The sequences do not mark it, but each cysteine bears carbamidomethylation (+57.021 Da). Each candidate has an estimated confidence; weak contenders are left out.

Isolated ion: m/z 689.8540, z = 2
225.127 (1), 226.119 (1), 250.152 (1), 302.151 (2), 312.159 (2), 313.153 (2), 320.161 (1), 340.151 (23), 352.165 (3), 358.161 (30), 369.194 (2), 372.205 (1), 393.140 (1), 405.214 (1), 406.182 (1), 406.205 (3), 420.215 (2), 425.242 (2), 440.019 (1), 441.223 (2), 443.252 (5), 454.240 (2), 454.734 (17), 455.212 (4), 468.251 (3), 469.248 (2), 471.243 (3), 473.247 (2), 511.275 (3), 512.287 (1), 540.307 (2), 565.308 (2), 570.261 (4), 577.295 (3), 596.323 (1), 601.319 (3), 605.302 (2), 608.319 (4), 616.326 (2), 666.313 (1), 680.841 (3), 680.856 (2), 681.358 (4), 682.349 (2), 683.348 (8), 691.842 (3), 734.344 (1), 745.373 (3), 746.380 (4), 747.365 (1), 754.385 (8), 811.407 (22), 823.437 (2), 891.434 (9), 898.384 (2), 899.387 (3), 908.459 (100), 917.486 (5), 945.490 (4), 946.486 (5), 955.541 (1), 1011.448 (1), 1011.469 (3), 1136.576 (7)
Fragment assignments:
441.223: y3 +HER
570.261: y4 +E
683.348: y5 +L
754.385: y6 +A
811.407: y7 +G
406.205: y7++
908.459: y8 +P
454.734: y8++
511.275: y9++ +I
1136.576: y10 +D
358.161: b3 +ELD
471.243: b4 +I
891.434: y8-NH3
616.326: y11-H2O++
225.127: b2-H2O
340.151: b3-H2O
443.252: a4
680.841: prec-H2O++
226.119: int. PGA
605.302: int. PGALEH
ID: ELDIPGALEHER
ID confidence: almost certain, 99%
Mods: none
Mass error: +3.3 ppm
Share of listed intensity explained: 72%
Cleavages seen: 8 of 11
Residues whose order the peaks leave open: E1-L2, H10-R12

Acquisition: Taxonomy: Adineta vaga. The sample: material: whole animal soluble protein extract. Proteolysis: trypsin. Analysis was carried out on timsTOF Pro.